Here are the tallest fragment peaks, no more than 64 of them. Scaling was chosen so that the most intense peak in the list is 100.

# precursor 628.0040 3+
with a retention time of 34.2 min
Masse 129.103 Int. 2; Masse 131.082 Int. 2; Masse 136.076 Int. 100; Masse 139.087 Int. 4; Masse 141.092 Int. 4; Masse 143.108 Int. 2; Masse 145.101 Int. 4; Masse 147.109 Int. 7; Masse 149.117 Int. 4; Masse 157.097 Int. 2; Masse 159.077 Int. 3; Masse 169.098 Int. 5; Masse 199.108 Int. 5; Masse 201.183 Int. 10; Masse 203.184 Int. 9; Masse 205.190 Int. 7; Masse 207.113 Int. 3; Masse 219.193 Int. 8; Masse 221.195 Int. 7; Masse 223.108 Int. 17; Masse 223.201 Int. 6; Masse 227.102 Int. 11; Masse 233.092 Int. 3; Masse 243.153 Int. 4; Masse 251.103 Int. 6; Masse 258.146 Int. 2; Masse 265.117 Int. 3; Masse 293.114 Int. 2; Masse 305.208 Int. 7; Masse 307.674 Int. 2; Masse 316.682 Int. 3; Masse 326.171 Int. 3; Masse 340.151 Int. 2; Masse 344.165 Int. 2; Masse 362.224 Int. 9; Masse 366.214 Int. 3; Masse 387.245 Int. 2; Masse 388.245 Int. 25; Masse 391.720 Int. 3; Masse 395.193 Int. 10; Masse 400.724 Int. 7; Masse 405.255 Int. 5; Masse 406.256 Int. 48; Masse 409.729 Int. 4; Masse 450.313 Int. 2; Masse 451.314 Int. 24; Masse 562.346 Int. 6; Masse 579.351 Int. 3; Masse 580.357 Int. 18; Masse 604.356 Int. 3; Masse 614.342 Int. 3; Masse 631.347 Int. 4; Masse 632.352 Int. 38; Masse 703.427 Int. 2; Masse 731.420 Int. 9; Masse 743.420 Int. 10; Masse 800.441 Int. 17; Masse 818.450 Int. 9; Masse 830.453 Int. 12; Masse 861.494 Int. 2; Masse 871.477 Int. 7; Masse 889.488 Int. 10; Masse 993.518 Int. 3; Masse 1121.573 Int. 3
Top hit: (+304.21)-TPEVSAYSYEK(+304.21)
Estimated probability: 99%
Modified residues: an iTRAQ 8-plex tag on the N-terminus and an iTRAQ 8-plex tag on K11
Error: -4.2 ppm
Intensity explained: 68%
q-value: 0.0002
From protein: Microtubule associated protein 1B (MAP1B, A0A452EI94)
Species: Capra hircus
Order taken from the database: P2-E3
Peaks accounted for: Imm-Y (136.076); b1 (406.256); b3 (632.352); y1 (451.314); y2 (580.357); b5-H2O (800.441); internal-YS-CO (223.108); y4 (830.453); internal-PE (227.102); y3 (743.420); b6 (889.488); b4 (731.420); b5 (818.450); b6-H2O (871.477); y2-H2O (562.346); internal-YS (251.103); internal-PE-CO (199.108); internal-YE-CO (265.117); y5 (993.518); b3-H2O (614.342); a3 (604.356); internal-PEV (326.171); b8-H2O (1121.573); internal-SA (159.077); internal-YS-H2O (233.092); a6 (861.494); internal-YE (293.114); a4 (703.427); internal-SA-CO (131.082)

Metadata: The biological material was derived from Capra hircus. Ovarian proteins extracted, trypsin digested, iTRAQ labelled and pooled; Easy-nLC 1200 C18 nano-LC (60 min gradient) coupled to Orbitrap Exploris 480, nano-ESI positive, data-dependent acquisition with HCD. Digestion was done with trypsin.